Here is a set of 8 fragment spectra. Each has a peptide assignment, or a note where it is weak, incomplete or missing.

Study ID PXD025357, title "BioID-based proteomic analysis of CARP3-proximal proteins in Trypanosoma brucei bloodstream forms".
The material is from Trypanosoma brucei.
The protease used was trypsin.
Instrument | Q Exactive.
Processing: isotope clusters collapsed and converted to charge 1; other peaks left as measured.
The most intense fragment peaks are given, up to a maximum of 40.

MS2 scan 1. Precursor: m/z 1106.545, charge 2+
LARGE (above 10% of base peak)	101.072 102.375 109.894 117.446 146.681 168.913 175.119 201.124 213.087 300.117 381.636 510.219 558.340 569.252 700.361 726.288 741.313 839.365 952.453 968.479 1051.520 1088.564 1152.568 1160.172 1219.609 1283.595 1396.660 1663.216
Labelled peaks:
  175.119 y1 +R
  510.219 y4 +GMM[+15.9949]
  726.288 y6 +ES
  839.365 y7 +L
  952.453 y8 +L
  1051.520 y9 +V
  1152.568 y10 +T
  1283.595 y11 +M
  1088.564 y10-CH4SO
  1219.609 y11-CH4SO
  201.124 a2
  213.087 PD internal
  300.117 PDS internal
Candidate peptides:
#1 DIPDSSSLLMTVLLESGMM[+15.9949]R as its M+1 isotope 0.50
#2 DIPDSSSLLMTVLLESGM[+15.9949]MR as its M+1 isotope 0.40
Too few site-determining ions to place the modification firmly.

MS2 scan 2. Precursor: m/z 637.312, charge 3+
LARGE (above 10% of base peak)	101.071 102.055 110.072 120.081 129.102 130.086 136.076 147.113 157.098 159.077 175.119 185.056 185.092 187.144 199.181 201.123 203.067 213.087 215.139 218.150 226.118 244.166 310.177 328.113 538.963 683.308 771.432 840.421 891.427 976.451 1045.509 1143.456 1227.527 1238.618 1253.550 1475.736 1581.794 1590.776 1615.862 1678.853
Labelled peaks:
  147.113 y1 +K
  310.177 y2 +Y
  891.427 y7
  1238.618 y10 +PHL
  1581.794 y13 +SQK
  1678.853 y14 +P
  328.113 b3 +DDP
  129.102 y1-H2O
  130.086 y1-NH3
  203.067 a2
  101.071 Imm-Q
  110.072 Imm-H
  120.081 Imm-F
  136.076 Imm-Y
Candidate peptides:
#1 DDPSQKPHLTSFM[+15.9949]VYK as its M+1 isotope 0.90

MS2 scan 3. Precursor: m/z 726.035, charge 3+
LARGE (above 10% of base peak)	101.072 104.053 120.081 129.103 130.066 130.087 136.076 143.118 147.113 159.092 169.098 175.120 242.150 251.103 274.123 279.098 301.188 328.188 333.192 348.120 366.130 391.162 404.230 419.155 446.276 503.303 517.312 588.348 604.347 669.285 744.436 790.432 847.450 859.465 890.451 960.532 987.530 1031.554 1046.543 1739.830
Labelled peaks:
  175.120 y1 +R
  446.276 y4 +SAL
  517.312 y5 +A
  588.348 y6 +A
  744.436 y8 +GV
  859.465 y9 +D
  987.530 y10 +Q
  328.188 b3 +LDV
  242.150 VAA internal
  101.072 Imm-Q
  104.053 Imm-M
Candidate peptides:
#1 LDVASVC[+57.0215]LAQMQDGVAASALR as its M+1 isotope 0.90

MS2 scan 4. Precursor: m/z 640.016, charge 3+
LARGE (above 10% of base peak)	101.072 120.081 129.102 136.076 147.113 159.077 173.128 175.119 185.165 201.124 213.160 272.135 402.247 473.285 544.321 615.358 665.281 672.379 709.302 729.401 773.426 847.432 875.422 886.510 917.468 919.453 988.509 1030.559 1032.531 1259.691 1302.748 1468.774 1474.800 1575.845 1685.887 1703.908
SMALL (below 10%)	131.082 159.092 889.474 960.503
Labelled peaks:
  175.119 y1 +R
  402.247 y3 +LN
  473.285 y4 +A
  544.321 y5 +A
  615.358 y6 +A
  672.379 y7 +G
  773.426 y8 +T
  886.510 y9 +L
  213.160 b2 +VI
  919.453 b9
  1032.531 b10 +I
  272.135 y2-NH3
  185.165 a2
  131.082 TG-CO internal
  159.077 TG internal
  101.072 Imm-Q
Candidate peptides:
#1 VIQTGDAPLILTGAAALNR with an aluminium ion in place of three protons (+23.958 Da); the site is not settled 0.90

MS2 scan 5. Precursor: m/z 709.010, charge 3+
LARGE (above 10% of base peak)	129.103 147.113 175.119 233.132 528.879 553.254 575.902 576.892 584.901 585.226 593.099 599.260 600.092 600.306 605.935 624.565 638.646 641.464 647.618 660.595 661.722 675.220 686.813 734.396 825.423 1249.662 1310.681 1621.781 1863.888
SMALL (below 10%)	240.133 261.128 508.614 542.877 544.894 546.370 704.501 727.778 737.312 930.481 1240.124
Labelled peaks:
  175.119 y1 +R
  600.306 y6
  825.423 y8 +PQ
  1249.662 y12
  1863.888 y18
  261.128 b2 +M[+15.9949]L
  1621.781 b15
  599.260 b6-H2O
  233.132 a2
Candidate peptides:
#1 M[+15.9949]LNQGGEEPAQKPQPPGSSR as its M+1 isotope 0.85

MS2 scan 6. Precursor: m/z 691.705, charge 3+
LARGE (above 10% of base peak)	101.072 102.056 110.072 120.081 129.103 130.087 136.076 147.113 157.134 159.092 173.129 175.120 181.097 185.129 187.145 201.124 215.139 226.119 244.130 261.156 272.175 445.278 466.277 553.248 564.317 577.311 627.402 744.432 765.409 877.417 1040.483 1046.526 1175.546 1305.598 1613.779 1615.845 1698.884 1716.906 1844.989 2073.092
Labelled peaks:
  147.113 y1 +K
  261.156 y2 +N
  445.278 y4 +AI
  744.432 y7 +EAV
  1615.845 y15
  1716.906 y16 +T
  1844.989 y17 +K
  129.103 y1-H2O
  130.087 y1-NH3
  244.130 y2-NH3
  1698.884 y16-H2O
  201.124 a2
  2073.092 precursor
  101.072 Imm-Q
  102.056 Imm-E
Candidate peptides:
#1 LDKTGAEGQMLK[+57.0215]EAVAINK 0.20
#2 LDKTGAEGQM[+57.0215]LKEAVAINK 0.05
Too few site-determining ions to place the modification firmly.

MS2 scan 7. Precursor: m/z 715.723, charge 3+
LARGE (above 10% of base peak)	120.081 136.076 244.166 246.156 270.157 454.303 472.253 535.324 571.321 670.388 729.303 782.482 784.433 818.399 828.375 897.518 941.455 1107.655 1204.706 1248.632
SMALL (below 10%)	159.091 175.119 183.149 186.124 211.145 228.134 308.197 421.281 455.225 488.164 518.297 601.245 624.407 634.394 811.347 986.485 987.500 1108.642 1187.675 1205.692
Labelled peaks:
  175.119 y1 +R
  246.156 y2 +A
  472.253 y4 +PE
  571.321 y5 +V
  670.388 y6 +V
  784.433 y7 +N
  897.518 y8 +L
  1107.655 y10 +PL
  1204.706 y11 +P
  488.164 b5
  601.245 b6 +L
  729.303 b7 +Q
  828.375 b8 +V
  941.455 b9 +L
  455.225 y4-NH3
  1187.675 y11-NH3
  811.347 b8-NH3
  183.149 LP-CO internal
  211.145 LP internal
  228.134 QV internal
  308.197 LPP internal
  421.281 LPPL internal
  454.303 LQVL internal
  535.324 PPLLN internal
  634.394 PPLLNV internal
Candidate peptides:
#1 N[+0.9840]GEDALQVLPPLLNVVPEAR 0.90

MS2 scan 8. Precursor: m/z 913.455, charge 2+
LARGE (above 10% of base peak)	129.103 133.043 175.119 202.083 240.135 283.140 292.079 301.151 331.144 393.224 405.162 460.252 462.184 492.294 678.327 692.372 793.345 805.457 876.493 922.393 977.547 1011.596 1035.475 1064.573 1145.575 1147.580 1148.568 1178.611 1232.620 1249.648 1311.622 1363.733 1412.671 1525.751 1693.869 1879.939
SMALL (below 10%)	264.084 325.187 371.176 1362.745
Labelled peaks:
  460.252 y5
  678.327 y7 +SM
  793.345 y8 +D
  922.393 y9 +Q[+0.9840]
  1035.475 y10 +L
  1311.622 y12 +YL
  1412.671 y13 +T
  1525.751 y14 +L
  202.083 b2 +NS
  301.151 b3 +V
  1148.568 b10
  129.103 y1-H2O
  1693.869 y16-H2O
  283.140 b3-H2O
Candidate peptides:
#1 NSVLTYLLQ[+0.9840]DSMGGQAK 0.99